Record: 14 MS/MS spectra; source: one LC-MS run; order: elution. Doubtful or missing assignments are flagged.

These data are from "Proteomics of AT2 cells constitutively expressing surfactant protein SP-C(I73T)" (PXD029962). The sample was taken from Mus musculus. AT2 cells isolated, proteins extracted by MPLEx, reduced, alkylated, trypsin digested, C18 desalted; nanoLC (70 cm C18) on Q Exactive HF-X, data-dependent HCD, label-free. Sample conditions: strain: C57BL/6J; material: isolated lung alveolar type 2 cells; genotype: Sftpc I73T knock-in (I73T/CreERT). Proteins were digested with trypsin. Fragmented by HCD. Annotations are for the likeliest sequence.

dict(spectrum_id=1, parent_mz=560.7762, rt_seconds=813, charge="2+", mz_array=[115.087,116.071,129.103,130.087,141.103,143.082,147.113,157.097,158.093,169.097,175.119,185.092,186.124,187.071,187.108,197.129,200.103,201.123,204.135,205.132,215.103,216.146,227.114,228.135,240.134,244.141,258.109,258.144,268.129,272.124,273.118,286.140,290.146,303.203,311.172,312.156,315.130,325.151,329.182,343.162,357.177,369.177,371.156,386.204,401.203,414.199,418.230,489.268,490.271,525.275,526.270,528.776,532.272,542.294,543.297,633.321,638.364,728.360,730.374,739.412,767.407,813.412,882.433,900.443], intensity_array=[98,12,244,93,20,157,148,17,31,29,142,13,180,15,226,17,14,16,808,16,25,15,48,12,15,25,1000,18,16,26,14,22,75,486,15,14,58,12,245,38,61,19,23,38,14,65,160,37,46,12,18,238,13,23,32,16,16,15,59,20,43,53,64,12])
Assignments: y1 +R at 175.12; y2 +D at 290.15; y4 +LE at 532.27; y5 +T at 633.32; y6 +P at 730.37; b2 +SR at 244.14; y1-NH3 at 158.09; y2-NH3 at 273.12; y6-NH3 2+ at 357.18; y7-CH4SO at 813.41; b2-NH3 at 227.11; b5-CH4SO at 525.28; b5-H2O 2+ at 286.14; b6-CH4SO at 638.36; b7-CH4SO at 767.41; b8-CH4SO at 882.43; a2 at 216.15; p-CH4SO 2+ at 528.78
Assignment: SRM(ox)PTLEDR 90%
Mass error: +3.2 ppm | Bond coverage: 6 of 8 | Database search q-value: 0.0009

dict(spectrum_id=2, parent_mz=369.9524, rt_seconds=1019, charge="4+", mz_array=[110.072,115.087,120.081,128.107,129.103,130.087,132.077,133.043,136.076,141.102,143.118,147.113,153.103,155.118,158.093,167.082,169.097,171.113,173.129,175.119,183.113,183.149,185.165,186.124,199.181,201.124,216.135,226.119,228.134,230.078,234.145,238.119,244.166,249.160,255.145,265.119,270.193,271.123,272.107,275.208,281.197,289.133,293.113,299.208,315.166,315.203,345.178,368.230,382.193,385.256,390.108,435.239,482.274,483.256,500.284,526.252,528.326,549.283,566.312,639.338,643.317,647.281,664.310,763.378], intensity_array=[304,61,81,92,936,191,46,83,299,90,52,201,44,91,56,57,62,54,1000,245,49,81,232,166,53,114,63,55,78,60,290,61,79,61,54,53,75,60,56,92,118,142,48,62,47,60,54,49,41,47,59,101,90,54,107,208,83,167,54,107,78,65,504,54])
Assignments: y1 +K at 147.11; y2 +K at 275.21; y3 +C(cam) at 435.24; y4 +N at 549.28; y5 +D at 664.31; y6 +V at 763.38; y6 2+ at 382.19; b2 +GK at 186.12; b3 +I at 299.21; b5 +NS at 500.28; y1-H2O at 129.10; y1-NH3 at 130.09; y5-NH3 at 647.28; b2-NH3 at 169.10; b3-H2O at 281.20; b3-H2O 2+ at 141.10; b5-H2O at 482.27; b5-NH3 at 483.26; int. INS at 315.17; int. DNC(cam) at 390.11; immonium C(cam) at 133.04
Assignment: GKINSITVDNC(cam)KK 99%
Mass error: +2.6 ppm | Bond coverage: 9 of 12 | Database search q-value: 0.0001

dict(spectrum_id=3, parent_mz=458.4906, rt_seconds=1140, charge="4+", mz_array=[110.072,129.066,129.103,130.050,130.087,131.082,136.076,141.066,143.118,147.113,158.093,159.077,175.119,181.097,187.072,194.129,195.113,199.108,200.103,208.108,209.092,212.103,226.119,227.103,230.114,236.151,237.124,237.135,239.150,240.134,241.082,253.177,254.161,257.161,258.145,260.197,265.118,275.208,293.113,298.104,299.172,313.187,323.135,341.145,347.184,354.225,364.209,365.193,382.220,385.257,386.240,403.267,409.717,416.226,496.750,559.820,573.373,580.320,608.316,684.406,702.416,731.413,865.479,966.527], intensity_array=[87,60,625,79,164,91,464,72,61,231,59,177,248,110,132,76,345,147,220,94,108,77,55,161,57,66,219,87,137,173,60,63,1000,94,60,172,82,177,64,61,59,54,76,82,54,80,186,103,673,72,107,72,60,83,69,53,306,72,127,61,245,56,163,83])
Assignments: y1 +K at 147.11; y2 +K at 275.21; y3 +Q at 403.27; y5 +GI at 573.37; y6 +E at 702.42; y7 +Y at 865.48; y8 +T at 966.53; b2 +RP at 254.16; b3 +Q at 382.22; b5 +PE at 608.32; y1-H2O at 129.10; y1-NH3 at 130.09; y3-H2O at 385.26; y3-NH3 at 386.24; y6-H2O at 684.41; b2-H2O at 236.15; b2-NH3 at 237.14; b3-H2O at 364.21; b3-NH3 at 365.19; a3 at 354.23; a5 at 580.32; int. GA at 129.07; int. EG-CO at 159.08; int. EG at 187.07; int. PE-CO at 199.11; int. PE-H2O at 209.09; int. GAT-H2O at 212.10; int. PQ at 226.12; int. PE at 227.10; int. GAT at 230.11; int. TY-CO at 237.12; int. QK at 257.16; int. TY at 265.12; int. YE at 293.11; int. GIQ at 299.17; immonium Y at 136.08
Assignment: RPQPEEGATYEGIQKK 99%
Mass error: +3.3 ppm | Bond coverage: 10 of 15 | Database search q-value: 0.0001

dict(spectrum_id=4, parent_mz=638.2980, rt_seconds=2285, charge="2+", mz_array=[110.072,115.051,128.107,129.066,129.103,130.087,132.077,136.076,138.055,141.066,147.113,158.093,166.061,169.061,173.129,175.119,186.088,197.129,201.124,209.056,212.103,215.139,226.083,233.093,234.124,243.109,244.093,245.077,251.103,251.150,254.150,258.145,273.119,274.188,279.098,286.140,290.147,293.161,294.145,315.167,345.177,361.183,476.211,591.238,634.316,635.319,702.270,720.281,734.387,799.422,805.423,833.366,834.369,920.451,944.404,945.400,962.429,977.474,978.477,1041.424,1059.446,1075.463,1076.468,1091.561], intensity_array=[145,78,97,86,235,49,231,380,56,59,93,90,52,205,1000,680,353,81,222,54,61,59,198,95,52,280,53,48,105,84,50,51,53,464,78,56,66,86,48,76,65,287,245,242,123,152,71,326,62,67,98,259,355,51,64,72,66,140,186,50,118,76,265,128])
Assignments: y1 +R at 175.12; y2 +D at 290.15; y3 +A at 361.18; y4 +D at 476.21; y5 +D at 591.24; y6 +E at 720.28; y7 +L at 833.37; y9 +NQ at 1075.46; b2 +SI at 201.12; b3 +N at 315.17; y1-NH3 at 158.09; y2-NH3 at 273.12; y6-H2O at 702.27; y8-NH3 at 944.40; a2 at 173.13; y8-NH3 iso1 at 945.40
Assignment: SINQLEDDADR 99%
Mass error: +5.9 ppm | Bond coverage: 9 of 10 | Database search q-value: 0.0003

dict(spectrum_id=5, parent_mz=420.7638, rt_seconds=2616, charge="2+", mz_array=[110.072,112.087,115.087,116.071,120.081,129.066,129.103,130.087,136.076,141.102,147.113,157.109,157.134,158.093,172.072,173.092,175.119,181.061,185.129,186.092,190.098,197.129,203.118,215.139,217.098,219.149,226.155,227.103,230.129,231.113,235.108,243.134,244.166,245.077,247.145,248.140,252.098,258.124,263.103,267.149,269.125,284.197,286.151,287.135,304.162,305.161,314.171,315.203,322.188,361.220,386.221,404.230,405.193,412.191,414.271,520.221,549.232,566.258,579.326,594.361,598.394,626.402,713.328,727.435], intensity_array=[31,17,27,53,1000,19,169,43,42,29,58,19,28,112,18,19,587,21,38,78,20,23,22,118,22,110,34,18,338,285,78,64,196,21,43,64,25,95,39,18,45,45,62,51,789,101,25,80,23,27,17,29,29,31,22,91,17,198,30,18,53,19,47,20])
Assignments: y1 +K at 147.11; y2 +P at 244.17; y3 +A at 315.20; y4 +V at 414.27; y6 +AI at 598.39; y7 +E at 727.44; b2 +LE at 243.13; b3 +A at 314.17; y1-H2O at 129.10; y1-NH3 at 130.09; y2-H2O at 226.16; a2 at 215.14
Assignment: LEAIVAPK 90%
Mass error: +1.7 ppm | Bond coverage: 7 of 7 | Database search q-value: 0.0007

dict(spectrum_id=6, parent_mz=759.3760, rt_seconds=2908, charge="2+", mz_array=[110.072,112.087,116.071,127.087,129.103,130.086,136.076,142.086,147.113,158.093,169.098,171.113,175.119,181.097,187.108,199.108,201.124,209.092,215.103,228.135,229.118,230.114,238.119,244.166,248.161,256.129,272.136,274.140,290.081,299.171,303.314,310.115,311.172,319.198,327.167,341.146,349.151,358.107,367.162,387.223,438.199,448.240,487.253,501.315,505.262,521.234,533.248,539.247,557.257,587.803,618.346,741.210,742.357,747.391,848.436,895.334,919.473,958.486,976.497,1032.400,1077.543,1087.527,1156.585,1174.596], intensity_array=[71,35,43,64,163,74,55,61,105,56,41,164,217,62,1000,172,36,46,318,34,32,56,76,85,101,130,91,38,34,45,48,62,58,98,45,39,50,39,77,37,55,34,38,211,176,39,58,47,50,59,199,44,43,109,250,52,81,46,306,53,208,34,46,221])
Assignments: y1 +K at 147.11; y2 +T at 248.16; y3 +A at 319.20; y4 +E at 448.24; y5 +G at 505.26; y6 +L at 618.35; y7 +E at 747.39; y8 +T at 848.44; y9 +A at 919.47; y10 +G at 976.50; y11 +T at 1077.54; y12 +P at 1174.60; y12 2+ at 587.80; b2 +DV at 215.10; y1-H2O at 129.10; y1-NH3 at 130.09; y5-H2O at 487.25; y10-H2O at 958.49; y12-H2O at 1156.59; a2 at 187.11; int. LG at 171.11; int. PT-H2O at 181.10; int. PT at 199.11; int. VE-CO at 201.12; int. VE at 229.12; int. TGA at 230.11; int. PTG-H2O at 238.12; int. PTG at 256.13; int. PTGA at 327.17; int. PTGATE at 557.26
Assignment: DVEPTGATELGEATK 99%
Mass error: +7.7 ppm | Bond coverage: 13 of 14 | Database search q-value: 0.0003

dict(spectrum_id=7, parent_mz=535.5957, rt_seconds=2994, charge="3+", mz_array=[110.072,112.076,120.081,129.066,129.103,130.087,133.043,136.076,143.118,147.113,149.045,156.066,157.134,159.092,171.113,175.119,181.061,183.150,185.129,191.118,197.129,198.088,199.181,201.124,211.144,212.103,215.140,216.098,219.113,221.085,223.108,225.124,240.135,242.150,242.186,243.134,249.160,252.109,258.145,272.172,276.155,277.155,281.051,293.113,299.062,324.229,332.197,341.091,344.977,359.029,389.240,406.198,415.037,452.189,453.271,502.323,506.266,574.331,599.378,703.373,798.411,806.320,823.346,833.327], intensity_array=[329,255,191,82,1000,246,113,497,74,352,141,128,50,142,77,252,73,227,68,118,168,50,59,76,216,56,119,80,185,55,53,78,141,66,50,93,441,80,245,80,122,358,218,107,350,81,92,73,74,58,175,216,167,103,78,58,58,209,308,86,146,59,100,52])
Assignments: y1 +R at 175.12; y5 at 574.33; y6 +E at 703.37; b2 +HN at 252.11; b4 +AE at 452.19; immonium H at 110.07; immonium Y at 136.08
Assignment: HNAELSSYESQIAR 80%

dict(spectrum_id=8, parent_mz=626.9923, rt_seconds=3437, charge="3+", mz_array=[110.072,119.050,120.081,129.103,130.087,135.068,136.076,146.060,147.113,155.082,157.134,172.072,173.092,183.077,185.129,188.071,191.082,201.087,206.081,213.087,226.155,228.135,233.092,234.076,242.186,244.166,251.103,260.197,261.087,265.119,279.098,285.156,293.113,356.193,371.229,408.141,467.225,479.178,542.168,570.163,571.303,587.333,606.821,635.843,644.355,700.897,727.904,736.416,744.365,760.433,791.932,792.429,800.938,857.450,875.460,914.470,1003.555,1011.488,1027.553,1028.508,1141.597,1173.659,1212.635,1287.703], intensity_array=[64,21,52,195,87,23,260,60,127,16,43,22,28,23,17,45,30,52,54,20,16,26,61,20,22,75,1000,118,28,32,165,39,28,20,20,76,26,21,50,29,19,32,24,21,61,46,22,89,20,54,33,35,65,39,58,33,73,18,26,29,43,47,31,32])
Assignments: y1 +K at 147.11; y2 +L at 260.20; y6 at 760.43; y7 +D at 875.46; y8 +K at 1003.56; y10 +GL at 1173.66; y10 2+ at 587.33; y11 +N at 1287.70; y11 2+ at 644.36; y12 2+ +L at 700.90; y13 2+ +A at 736.42; y14 2+ +E at 800.94; b2 +DY at 279.10; b3 +E at 408.14; b4 +A at 479.18; y1-H2O at 129.10; y1-NH3 at 130.09; y2-H2O at 242.19; y3-H2O at 371.23; y7-H2O at 857.45; y11-NH3 2+ at 635.84; y13-NH3 2+ at 727.90; y14-H2O 2+ at 791.93; y14-NH3 2+ at 792.43; b2-H2O at 261.09; a2 at 251.10; int. AL-CO at 157.13; int. NG at 172.07; int. EA-CO at 173.09; int. EA-H2O at 183.08; int. AL at 185.13; int. EA at 201.09; int. LN at 228.14; int. YE-CO at 265.12; int. LNG at 285.16; int. YE at 293.11; int. ALNG at 356.19; immonium Y at 136.08
Assignment: DYEALNGLKDRNTELK 99%
Mass error: +3.6 ppm | Bond coverage: 10 of 15 | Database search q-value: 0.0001

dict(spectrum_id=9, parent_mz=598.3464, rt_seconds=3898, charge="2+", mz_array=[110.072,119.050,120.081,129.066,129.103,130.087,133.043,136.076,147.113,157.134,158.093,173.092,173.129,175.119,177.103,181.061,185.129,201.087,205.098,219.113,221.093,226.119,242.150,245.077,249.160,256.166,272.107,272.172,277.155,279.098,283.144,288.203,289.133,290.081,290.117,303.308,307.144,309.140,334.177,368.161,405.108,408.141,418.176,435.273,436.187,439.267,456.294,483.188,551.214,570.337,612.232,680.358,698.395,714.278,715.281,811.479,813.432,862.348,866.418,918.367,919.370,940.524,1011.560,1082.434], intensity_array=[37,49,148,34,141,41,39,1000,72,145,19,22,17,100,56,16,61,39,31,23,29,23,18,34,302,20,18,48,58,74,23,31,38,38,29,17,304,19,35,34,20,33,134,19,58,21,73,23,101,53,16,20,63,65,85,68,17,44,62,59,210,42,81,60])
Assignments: y1 +R at 175.12; y2 +L at 288.20; y4 +PA at 456.29; y5 +N at 570.34; y6 +Q at 698.40; y7 +L at 811.48; y8 +E at 940.52; y9 +A at 1011.56; b2 +AI at 185.13; b3 +A at 256.17; y1-NH3 at 158.09; y4-NH3 at 439.27; y5-NH3 2+ at 277.16; a2 at 157.13
Assignment: AIAELQNPALR 99%
Mass error: +5.2 ppm | Bond coverage: 8 of 10 | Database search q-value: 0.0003
Probable co-eluting peptide: IYGFYDEC(cam)K [z=2] - y1 at 147.11; y2 at 307.14; b3 at 334.18; y3 at 436.19; y4 at 551.21; y5 at 714.28; y7 at 918.37

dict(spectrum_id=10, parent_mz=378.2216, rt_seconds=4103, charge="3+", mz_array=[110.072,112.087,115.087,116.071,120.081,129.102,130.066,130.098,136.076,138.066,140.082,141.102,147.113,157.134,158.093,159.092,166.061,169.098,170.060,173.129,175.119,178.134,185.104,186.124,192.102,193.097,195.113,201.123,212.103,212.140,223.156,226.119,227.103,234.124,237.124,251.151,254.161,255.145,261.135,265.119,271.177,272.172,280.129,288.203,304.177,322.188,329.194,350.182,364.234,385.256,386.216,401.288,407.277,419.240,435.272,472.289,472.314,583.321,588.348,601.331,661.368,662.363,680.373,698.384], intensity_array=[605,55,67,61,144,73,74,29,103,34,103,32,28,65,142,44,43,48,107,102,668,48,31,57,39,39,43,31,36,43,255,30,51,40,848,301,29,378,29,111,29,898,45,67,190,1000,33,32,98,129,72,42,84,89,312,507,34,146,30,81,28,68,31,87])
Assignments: y1 +R at 175.12; y2 +P at 272.17; y3 +L at 385.26; y4 +S at 472.29; y5 +E at 601.33; y6 +P at 698.38; b3 +ALH at 322.19; b4 +I at 435.27; b6 +PE at 661.37; y1-NH3 at 158.09; y2-H2O at 254.16; y2-NH3 at 255.15; y5-H2O at 583.32; y6-H2O at 680.37; b3-H2O at 304.18; a2 at 157.13; a4 at 407.28; int. SL-CO at 173.13; int. SL at 201.12; int. LH-CO at 223.16; int. PE at 227.10; int. LH at 251.15; int. LHI at 364.23; immonium H at 110.07; immonium R-NH3 at 112.09
Assignment: ALHIPESLPR 99%
Mass error: +2.6 ppm | Bond coverage: 7 of 9 | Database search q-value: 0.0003

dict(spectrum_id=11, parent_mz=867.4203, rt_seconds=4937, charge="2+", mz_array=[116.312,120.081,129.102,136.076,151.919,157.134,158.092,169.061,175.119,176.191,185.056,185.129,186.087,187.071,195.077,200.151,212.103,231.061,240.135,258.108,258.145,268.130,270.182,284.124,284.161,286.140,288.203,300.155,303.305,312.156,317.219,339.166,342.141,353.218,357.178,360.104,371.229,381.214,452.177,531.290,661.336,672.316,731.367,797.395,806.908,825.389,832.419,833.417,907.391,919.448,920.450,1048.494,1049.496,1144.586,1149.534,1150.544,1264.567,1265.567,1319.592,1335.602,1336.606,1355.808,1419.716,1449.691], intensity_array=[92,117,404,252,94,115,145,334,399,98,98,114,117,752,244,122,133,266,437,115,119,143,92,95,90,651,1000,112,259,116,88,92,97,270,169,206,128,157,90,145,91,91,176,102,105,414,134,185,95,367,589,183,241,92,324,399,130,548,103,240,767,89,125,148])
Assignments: y1 +R at 175.12; y2 +L at 288.20; y4 +QD at 531.29; y6 +AE at 731.37; y7 +T at 832.42; y8 +S at 919.45; y9 +E at 1048.49; y10 +T at 1149.53; y11 +D at 1264.57; y12 +A at 1335.60; b2 +EG at 187.07; b3 +V at 286.14; y1-NH3 at 158.09; b2-H2O at 169.06; b3-H2O at 268.13; b4-H2O at 381.21; a3 at 258.15; int. GVI at 270.18; int. IAD at 300.16; int. QDL at 357.18; y9 iso1 at 1049.50; y10 iso1 at 1150.54
Assignment: EGVIADTESTAEQDLR 99%
Mass error: +8.4 ppm | Bond coverage: 12 of 15 | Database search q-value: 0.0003

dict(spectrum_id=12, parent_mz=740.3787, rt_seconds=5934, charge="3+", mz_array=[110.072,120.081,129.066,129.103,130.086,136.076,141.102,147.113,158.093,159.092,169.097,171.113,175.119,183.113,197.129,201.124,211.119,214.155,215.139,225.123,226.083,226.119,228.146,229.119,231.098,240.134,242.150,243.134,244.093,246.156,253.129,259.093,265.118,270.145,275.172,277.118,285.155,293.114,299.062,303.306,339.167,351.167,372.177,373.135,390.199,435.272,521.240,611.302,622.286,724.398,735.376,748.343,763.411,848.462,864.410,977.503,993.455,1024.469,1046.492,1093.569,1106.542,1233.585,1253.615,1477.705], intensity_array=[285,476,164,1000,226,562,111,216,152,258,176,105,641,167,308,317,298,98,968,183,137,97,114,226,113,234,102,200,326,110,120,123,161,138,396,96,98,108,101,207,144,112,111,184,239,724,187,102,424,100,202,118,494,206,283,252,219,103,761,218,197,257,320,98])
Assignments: y1 +K at 147.11; y3 +GA at 275.17; y4 +D at 390.20; y5 +M at 521.24; y6 +T at 622.29; y7 +I at 735.38; y8 +E at 864.41; y9 +E at 993.46; y10 +L at 1106.54; b2 +EL at 243.13; y1-H2O at 129.10; y1-NH3 at 130.09; y2-NH3 at 201.12; b2-H2O at 225.12; b3-H2O at 339.17; a2 at 215.14; int. DGA at 244.09; int. LEE at 372.18; int. NEE at 373.14
Assignment: ELNEEKLEKLEEITMDGAK 99%
Mass error: +4.7 ppm | Bond coverage: 10 of 18 | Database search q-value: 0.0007

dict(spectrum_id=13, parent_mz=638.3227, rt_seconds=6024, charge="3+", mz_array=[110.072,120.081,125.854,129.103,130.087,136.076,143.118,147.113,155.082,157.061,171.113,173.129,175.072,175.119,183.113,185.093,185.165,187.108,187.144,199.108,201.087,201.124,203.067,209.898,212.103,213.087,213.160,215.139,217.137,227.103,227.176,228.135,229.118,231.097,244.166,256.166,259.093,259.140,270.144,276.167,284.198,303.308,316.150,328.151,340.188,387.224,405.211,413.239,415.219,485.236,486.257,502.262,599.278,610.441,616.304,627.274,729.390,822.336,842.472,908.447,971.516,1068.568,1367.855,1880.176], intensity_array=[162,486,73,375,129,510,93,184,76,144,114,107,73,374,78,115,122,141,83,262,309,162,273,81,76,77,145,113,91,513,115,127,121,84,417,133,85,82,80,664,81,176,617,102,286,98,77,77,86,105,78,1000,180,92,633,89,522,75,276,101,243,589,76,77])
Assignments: y1 +R at 175.12; y2 +T at 276.17; y3 +E at 405.21; y4 +P at 502.26; y5 +N at 616.30; y6 +L at 729.39; y7 +L at 842.47; y8 +E at 971.52; y9 +P at 1068.57; b2 +SD at 203.07; b3 +L at 316.15; b4 +V at 415.22; b5 +A at 486.26; y2-NH3 at 259.14; y4-NH3 at 485.24; y5-NH3 at 599.28; a2 at 175.07; a4 at 387.22; int. VA-CO at 143.12; int. VA at 171.11; int. LV-CO at 185.17; int. TP at 199.11; int. AE at 201.09; int. DL-CO at 201.12; int. NP at 212.10; int. ET-H2O at 213.09; int. LV at 213.16; int. PE at 227.10; int. LL at 227.18; int. LN at 228.14; int. DL at 229.12; int. ET at 231.10; int. EE at 259.09; int. LVA at 284.20; int. ETP at 328.15; int. PEL at 340.19; int. LVAE at 413.24
Assignment: SDLVAEETPELLNPETR 99%
Mass error: +1.9 ppm | Bond coverage: 13 of 16 | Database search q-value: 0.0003

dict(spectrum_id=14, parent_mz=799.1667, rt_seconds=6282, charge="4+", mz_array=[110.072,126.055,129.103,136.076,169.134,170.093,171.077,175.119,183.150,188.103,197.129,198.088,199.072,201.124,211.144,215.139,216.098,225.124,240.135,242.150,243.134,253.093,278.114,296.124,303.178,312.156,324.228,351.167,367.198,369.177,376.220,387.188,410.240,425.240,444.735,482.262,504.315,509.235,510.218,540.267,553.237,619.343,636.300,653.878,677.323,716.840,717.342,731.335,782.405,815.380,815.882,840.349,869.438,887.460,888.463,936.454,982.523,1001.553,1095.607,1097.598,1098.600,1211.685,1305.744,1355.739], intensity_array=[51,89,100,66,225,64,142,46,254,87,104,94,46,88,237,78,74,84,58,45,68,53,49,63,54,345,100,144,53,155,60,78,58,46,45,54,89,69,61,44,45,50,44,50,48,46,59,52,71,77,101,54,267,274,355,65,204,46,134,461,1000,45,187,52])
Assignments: y4 at 376.22; y5 +K at 504.32; y6 +D at 619.34; y7 +Y at 782.41; y8 +S at 869.44; y9 +I at 982.52; y10 +L at 1095.61; y12 +PL at 1305.74; b2 +QS at 216.10; y1-H2O at 129.10; b2-H2O at 198.09; b2-NH3 at 199.07; b3-NH3 at 296.12; b5-H2O at 509.24; b5-NH3 at 510.22; b14-H2O 2+ at 731.34; b16-H2O 2+ at 815.38; a2 at 188.10; int. PVD at 312.16; int. PLL at 324.23; int. PALQ at 410.24; int. PVDI at 425.24; int. PVDID at 540.27; immonium H at 110.07; immonium Y at 136.08; b16-H2O 2+ iso1 at 815.88
Assignment: QSPVDIDTATAQHDPALQPLLISYDKAASK 90%
Mass error: +2.3 ppm | Bond coverage: 9 of 29 | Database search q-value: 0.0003